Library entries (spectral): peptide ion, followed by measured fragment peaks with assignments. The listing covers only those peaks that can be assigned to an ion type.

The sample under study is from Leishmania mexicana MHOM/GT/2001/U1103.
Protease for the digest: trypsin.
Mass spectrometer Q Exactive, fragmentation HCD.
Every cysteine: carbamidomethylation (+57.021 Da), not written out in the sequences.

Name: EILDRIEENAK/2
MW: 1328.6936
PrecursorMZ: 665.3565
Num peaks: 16
201.123 100 y2-NH3
215.139 999 a2
218.149 458 y2
225.125 88 b2-H2O
243.134 137 b2
332.192 131 y3
461.234 109 y4
627.338 202 b5
723.415 101 b6-NH3
869.479 135 b7
974.483 109 y8
998.510 369 b8
1070.546 334 y9-NH3
1084.567 148 a9
1094.546 126 b9-H2O
1112.561 352 b9
Reliability: secure, 99%

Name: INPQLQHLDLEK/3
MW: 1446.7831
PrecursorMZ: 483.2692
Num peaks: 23
200.139 439 a2
211.108 775 b2-NH3
228.135 565 b2
258.145 680 y2-H2O
276.155 531 y2
339.204 532 PQL internal
366.176 603 HLD internal
379.209 616 LQH internal
389.238 584 y3
467.260 425 PQLQ internal
479.259 205 HLDL internal
492.293 189 LQHL internal
494.235 122 QHLD internal
504.267 817 y4
604.319 407 PQLQH internal
617.349 744 y5
754.408 999 y6
831.437 200 b7
864.455 369 y7-H2O
865.450 468 y7-NH3
882.472 260 y7
995.548 739 y8
1106.587 310 y9-NH3
Reliability: secure, 99%

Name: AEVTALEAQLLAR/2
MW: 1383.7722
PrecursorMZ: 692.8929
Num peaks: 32
183.113 179 VT-H2O internal
185.129 107 AL internal
200.102 104 AQ internal
201.087 999 b2
201.123 255 VT internal
215.139 70 LE-CO internal
242.149 49 QL internal
243.133 107 LE internal
246.156 178 y2
272.161 52 a3
300.155 160 b3
311.136 99 EAQ-H2O internal
313.187 78 AQL internal
314.170 79 ALE internal
329.146 114 EAQ internal
342.212 70 y3-NH3
359.240 153 y3
383.193 190 b4-H2O
401.205 71 b4
442.230 98 LEAQ internal
454.227 85 b5-H2O
472.241 61 b5
472.324 137 y4
583.359 50 y5-NH3
600.384 174 y5
671.419 751 y6
782.452 79 y7-H2O
800.462 938 y7
913.546 827 y8
984.583 578 y9
1085.631 710 y10
1184.705 174 y11
Reliability: secure, 99%

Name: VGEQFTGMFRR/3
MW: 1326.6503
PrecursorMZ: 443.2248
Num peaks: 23
187.071 400 GE internal
240.097 229 EQ-H2O internal
258.107 86 EQ internal
290.116 53 TGM internal
315.130 259 GEQ internal
333.678 148 y5²⁺
384.203 244 y6²⁺
457.736 401 y7²⁺
461.262 296 y3-NH3
512.761 57 y8-H2O²⁺
513.257 260 y8-NH3²⁺
521.765 341 y8²⁺
586.289 103 y9²⁺
592.297 55 y4-NH3
605.795 70 y10-H2O²⁺
614.798 999 y10²⁺
649.322 659 y5-NH3
666.349 156 y5
750.372 723 y6-NH3
767.397 264 y6
897.440 451 y7-NH3
914.464 88 y7
1025.492 72 y8-NH3
Reliability: secure, 99%